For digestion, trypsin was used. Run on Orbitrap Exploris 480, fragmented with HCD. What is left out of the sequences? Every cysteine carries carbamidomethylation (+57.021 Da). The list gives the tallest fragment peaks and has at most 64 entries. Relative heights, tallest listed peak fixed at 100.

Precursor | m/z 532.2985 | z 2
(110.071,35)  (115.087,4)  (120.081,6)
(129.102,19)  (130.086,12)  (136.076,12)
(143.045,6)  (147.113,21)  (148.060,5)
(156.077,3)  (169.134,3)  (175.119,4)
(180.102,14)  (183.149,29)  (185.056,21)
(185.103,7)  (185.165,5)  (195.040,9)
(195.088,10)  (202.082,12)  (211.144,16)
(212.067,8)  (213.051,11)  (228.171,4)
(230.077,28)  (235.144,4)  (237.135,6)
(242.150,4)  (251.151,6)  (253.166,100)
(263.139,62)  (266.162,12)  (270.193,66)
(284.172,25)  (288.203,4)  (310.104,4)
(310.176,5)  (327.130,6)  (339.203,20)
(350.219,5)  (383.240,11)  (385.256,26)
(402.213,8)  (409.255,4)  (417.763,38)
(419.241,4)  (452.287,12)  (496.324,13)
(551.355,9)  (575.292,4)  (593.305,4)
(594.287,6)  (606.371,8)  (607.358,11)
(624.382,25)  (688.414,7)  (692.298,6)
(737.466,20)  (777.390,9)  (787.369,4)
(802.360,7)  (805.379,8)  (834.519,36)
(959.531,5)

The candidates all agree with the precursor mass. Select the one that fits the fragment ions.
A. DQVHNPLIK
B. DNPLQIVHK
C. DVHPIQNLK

Answer: B, DNPLQIVHK.

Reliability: near certain, 99%
Ion assignments:
mz,ion
147.11,y1
284.17,y2
383.24,y3
496.32,y4
624.38,y5
737.47,y6
834.52,y7
417.76,y7++
230.08,b2
327.13,b3
129.10,y1-H2O
130.09,y1-NH3
266.16,y2-H2O
607.36,y5-NH3
212.07,b2-H2O
213.05,b2-NH3
310.10,b3-NH3
202.08,a2
339.20,internal-PLQ
350.22,internal-IVH
452.29,internal-PLQI
551.36,internal-PLQIV
688.41,internal-PLQIVH
110.07,Imm-H